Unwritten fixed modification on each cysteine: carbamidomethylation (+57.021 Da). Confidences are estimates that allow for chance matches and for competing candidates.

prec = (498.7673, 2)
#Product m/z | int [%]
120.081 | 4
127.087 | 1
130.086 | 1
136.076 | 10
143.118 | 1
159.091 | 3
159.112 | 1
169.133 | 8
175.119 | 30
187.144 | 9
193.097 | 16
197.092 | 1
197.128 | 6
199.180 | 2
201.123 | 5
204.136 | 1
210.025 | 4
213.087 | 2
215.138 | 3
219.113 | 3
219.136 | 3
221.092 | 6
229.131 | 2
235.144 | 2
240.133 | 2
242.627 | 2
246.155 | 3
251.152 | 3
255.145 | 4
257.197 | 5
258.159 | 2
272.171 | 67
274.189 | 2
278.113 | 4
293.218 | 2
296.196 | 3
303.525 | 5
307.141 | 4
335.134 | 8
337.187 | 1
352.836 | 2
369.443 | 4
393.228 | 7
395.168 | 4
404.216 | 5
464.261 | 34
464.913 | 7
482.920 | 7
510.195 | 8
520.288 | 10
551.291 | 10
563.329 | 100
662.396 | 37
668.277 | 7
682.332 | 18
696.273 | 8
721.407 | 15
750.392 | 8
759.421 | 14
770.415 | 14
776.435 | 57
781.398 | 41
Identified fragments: 175.119: y1, 246.155: y2, 393.228: y3, 464.261: y4, 563.329: y5, 662.396: y6, 776.435: y7, 221.092: b2, 335.134: b3, 229.131: y2-NH3, 759.421: y7-NH3, 193.097: a2, 307.141: a3, 219.113: internal AF, 278.113: internal YN, 120.081: imm F, 136.076: imm Y
Leading candidate: GYNVVAFAR
Confidence: very high
Molecular formula: C46H69N13O12
Theoretical neutral mass: 995.5189 Da
Precursor error: +1.2 ppm
Matched intensity: 52%
Source protein: Divinyl chlorophyllide a 8-vinyl-reductase, chloroplastic (CHLRE_01g042800v5, A8HMQ3)
Protein's organism: Chlamydomonas reinhardtii

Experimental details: Material from Chlamydomonas reinhardtii was analysed. Digestion of the proteins employed trypsin. These spectra were measured on Q Exactive HF.